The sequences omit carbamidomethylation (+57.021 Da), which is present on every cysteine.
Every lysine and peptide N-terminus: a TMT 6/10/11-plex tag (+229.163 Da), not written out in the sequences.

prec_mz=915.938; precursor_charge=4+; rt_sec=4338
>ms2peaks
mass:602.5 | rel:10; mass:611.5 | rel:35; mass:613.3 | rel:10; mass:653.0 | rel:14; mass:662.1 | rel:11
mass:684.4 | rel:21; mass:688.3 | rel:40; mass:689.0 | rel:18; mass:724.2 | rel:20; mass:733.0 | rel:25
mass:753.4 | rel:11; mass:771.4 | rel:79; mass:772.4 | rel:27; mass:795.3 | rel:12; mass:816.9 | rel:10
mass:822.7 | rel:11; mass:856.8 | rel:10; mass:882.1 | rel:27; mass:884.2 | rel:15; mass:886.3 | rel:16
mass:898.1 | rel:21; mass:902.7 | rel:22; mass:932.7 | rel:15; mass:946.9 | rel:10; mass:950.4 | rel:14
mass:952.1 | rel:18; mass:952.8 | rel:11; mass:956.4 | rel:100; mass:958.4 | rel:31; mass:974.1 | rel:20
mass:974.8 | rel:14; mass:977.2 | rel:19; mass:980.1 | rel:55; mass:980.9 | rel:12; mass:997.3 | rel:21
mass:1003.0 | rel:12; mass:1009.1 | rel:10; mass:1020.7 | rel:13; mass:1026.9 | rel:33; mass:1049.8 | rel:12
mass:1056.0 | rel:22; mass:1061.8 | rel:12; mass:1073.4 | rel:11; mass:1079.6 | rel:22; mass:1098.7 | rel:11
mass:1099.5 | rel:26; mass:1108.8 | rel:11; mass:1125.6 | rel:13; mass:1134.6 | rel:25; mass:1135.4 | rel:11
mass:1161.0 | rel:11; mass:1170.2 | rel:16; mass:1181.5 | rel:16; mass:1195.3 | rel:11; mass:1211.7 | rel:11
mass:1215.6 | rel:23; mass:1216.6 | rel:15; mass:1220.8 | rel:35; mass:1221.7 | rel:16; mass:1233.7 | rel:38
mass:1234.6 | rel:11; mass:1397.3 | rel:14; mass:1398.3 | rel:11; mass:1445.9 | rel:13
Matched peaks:
  724.2 y8
  795.3 y9 +A
  1195.3 y13
  1134.6 y24++
  1170.2 y25++ +A
  1220.8 y26++ +T
  1397.3 y30++
  1445.9 y31++ +P
  613.3 b4
  684.4 b5 +A
  771.4 b6 +S
  611.5 b11++
  977.2 b19++
  1233.7 b24++
  753.4 b6-H2O
  772.4 b6 M+1
First choice: IQAAASPPANATAASDTNAGDRGQTNNAASASASNST [fairly high]
Modifications: only the fixed ones
Formula: C142[13C]4H239N48[15N]O61
Monoisotopic mass: 3659.7211 Da
Intensity explained: 30%
Bonds covered: 11 of 36
Source protein: Glycogen synthase kinase-3 beta (Gsk3b, Q9WV60)
Protein positions: 384-420
Measured neutral mass: 3659.723 Da
Order not fixed by the main ion series: I1-A4, P8-A11, A14-A19, G20-Q24, T25-A28, S30-T37

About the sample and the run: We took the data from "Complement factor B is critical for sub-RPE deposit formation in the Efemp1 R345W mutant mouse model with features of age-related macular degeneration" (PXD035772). The material is from Mus musculus. Cleaved with trypsin. MS/MS on Orbitrap Fusion Lumos, fragmentation by CID. Low-resolution MS/MS; allow 0.5 m/z on fragment masses.